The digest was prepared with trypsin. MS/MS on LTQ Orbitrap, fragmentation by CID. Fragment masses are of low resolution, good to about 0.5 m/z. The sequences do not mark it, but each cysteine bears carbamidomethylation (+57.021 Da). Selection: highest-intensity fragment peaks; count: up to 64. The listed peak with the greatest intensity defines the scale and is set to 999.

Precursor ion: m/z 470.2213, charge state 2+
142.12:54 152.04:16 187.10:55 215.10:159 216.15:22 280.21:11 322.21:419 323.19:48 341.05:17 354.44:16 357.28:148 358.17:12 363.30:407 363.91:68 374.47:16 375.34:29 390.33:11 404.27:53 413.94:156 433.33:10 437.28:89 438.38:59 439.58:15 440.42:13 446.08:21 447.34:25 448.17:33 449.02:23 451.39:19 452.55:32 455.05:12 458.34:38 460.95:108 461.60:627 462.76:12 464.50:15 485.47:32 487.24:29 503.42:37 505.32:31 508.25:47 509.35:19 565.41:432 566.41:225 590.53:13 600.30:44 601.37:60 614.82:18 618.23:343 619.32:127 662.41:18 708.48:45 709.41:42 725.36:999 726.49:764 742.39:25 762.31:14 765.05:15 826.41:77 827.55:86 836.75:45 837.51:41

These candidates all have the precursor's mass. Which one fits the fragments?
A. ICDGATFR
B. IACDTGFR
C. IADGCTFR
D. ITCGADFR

D.

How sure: 99%
Fragment annotation: 187.10 -> a(2) | 215.10 -> b(2) | 322.21 -> y(2) | 357.28 -> b(3)-H2O | 358.17 -> b(3)-H2O isotope | 363.30 -> y(6)++ | 375.34 -> b(3) | 404.27 -> a(4) | 413.94 -> y(7)++ | 437.28 -> y(3) | 461.60 -> precursor-H2O++ | 508.25 -> y(4) | 509.35 -> y(4) isotope | 565.41 -> y(5) | 600.30 -> b(6)-H2O | 618.23 -> b(6) | 619.32 -> b(6) isotope | 725.36 -> y(6) | 826.41 -> y(7)